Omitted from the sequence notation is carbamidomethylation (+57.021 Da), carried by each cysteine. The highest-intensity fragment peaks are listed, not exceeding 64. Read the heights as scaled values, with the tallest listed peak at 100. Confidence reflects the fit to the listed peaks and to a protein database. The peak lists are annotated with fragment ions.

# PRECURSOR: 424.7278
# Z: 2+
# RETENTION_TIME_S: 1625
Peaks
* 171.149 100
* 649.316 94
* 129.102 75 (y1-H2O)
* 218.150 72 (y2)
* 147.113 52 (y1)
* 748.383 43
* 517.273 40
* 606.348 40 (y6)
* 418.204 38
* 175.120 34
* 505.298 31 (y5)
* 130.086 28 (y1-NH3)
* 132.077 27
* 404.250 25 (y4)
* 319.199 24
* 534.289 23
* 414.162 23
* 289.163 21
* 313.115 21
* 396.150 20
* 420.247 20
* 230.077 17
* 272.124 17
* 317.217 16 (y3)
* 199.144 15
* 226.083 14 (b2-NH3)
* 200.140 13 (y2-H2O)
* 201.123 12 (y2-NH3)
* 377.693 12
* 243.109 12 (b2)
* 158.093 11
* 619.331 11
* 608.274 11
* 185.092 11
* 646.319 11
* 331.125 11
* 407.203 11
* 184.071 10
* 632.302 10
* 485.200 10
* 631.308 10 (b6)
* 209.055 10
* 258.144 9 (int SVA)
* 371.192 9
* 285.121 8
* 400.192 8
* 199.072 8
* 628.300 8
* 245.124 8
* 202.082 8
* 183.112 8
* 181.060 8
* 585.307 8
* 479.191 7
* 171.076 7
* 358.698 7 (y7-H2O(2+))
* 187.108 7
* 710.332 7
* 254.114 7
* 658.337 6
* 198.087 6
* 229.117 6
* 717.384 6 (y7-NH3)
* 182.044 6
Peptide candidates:
1. NQTTSVAK [99%]
Formula: C34H61N11O14
Precursor error: +1.3 ppm
Bonds covered: 6 of 7
Source protein: Nucleoporin p54 (NUP54, Q7Z3B4)
Position in protein: 364-371
Organism: Homo sapiens

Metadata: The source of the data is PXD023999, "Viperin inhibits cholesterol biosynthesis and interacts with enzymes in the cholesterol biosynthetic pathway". In terms of species, the sample is from Homo sapiens. Recorded for this sample: strain: HEK293T; material: cells; genotype: 3x-FLAG-viperin overexpression; treatment: anti-FLAG pull-down; extract: anti-FLAG immunoprecipitation. The peptides come from proteins digested with trypsin. Instrument = Orbitrap Fusion; fragmentation = HCD.